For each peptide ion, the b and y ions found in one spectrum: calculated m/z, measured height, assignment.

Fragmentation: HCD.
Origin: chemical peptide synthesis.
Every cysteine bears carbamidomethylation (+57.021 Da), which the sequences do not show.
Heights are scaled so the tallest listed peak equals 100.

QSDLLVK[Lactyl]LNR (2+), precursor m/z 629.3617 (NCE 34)
    (175.119,34.0) = y1
    (216.098,10.8) = b2
    (289.162,11.5) = y2
    (331.125,13.5) = b3
    (351.219,1.4) = y5^2+
    (402.246,23.7) = y3
    (407.761,1.8) = y6^2+
    (444.209,5.3) = b4
    (557.293,2.2) = b5
    (602.362,72.1) = y4
    (701.430,100.0) = y5
    (814.515,69.7) = y6
    (927.599,24.1) = y7
    (1042.625,38.3) = y8
    (1129.658,20.3) = y9

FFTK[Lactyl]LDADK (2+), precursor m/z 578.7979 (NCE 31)
    (147.113,50.2) = y1
    (262.140,15.7) = y2
    (295.144,24.0) = b2
    (333.177,24.3) = y3
    (396.192,4.6) = b3
    (431.729,12.2) = y7^2+
    (448.204,38.5) = y4
    (505.264,3.8) = y8^2+
    (505.745,0.8) = b8^2+
    (561.288,69.1) = y5
    (596.308,3.8) = b4
    (709.392,0.4) = b5
    (761.404,30.1) = y6
    (824.419,5.3) = b6
    (862.452,100.0) = y7
    (895.456,0.5) = b7
    (1009.520,16.9) = y8

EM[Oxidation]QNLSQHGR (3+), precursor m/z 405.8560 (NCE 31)
    (175.119,17.2) = y1
    (185.103,39.1) = y3^2+
    (232.140,59.0) = y2
    (249.133,8.4) = y4^2+
    (277.085,6.3) = b2
    (292.649,77.4) = y5^2+
    (349.191,45.6) = y6^2+
    (369.199,98.9) = y3
    (406.212,100.0) = y7^2+
    (470.241,20.1) = y8^2+
    (497.258,48.1) = y4
    (519.187,6.1) = b4
    (543.759,4.1) = y9^2+
    (584.290,92.3) = y5
    (632.271,3.8) = b5
    (697.374,19.9) = y6
    (811.417,4.1) = y7

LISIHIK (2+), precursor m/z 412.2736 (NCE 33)
    (147.113,8.9) = y1
    (227.175,13.5) = b2
    (260.197,13.7) = y2
    (314.207,2.0) = b3
    (355.732,1.5) = y6^2+
    (397.256,49.5) = y3
    (510.340,11.5) = y4
    (564.350,8.0) = b5
    (597.372,100.0) = y5
    (710.456,24.0) = y6

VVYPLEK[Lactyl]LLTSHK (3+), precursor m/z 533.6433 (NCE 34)
    (147.113,11.6) = y1
    (199.144,43.0) = b2
    (284.172,15.2) = y2
    (362.207,3.0) = b3
    (371.204,17.3) = y3
    (449.771,2.3) = y7^2+
    (472.251,33.8) = y4
    (514.293,3.3) = y8^2+
    (570.835,10.5) = y9^2+
    (585.336,29.4) = y5
    (619.361,100.0) = y10^2+
    (698.420,26.7) = y6
    (700.893,31.8) = y11^2+
    (701.387,23.2) = b6
    (898.536,22.4) = y7
    (1027.578,40.5) = y8
    (1140.662,29.3) = y9
    (1237.715,14.0) = y10